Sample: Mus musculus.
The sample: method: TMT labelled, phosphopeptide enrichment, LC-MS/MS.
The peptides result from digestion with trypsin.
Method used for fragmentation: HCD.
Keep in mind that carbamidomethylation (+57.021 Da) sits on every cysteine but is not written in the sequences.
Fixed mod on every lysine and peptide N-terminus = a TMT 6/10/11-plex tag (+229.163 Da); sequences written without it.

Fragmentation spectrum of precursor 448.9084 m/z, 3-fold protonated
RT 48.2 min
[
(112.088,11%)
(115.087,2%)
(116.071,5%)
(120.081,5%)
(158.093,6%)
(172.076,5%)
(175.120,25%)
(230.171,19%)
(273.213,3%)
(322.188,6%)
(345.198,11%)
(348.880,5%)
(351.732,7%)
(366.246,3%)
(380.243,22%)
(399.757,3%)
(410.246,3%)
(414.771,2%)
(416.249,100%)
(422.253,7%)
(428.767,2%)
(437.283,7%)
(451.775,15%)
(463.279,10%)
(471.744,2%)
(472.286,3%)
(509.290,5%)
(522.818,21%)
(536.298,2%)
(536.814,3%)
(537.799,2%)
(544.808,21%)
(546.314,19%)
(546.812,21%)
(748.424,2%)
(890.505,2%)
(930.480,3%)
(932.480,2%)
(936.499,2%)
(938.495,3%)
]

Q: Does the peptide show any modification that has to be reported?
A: Yes: phosphorylation on S5.

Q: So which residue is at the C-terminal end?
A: R, that is, arginine.

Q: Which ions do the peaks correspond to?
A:
ion	m/z
y1	175.120
y2	322.188
b1	345.198
b2^2	351.732
b3^2	380.243
b4^2	428.767
y1-NH3	158.093
y6-H3PO4^2	451.775
b5-H3PO4^2	463.279
b6-H3PO4^2	536.814
parent-H3PO4^3	416.249
immonium R-NH3	112.088
immonium F	120.081
cleaved tag	230.171

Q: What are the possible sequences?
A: DKGPS[+79.9663]FR
How sure: 99%

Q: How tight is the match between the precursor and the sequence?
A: Calculated m/z 448.9074 implies an error of +2.2 ppm.

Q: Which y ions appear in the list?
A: y1 and y2.

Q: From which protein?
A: Myotubularin-related protein 5 (Sbf1, Q6ZPE2), residues 1043 to 1049.

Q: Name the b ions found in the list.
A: b1, b2, b3 and b4.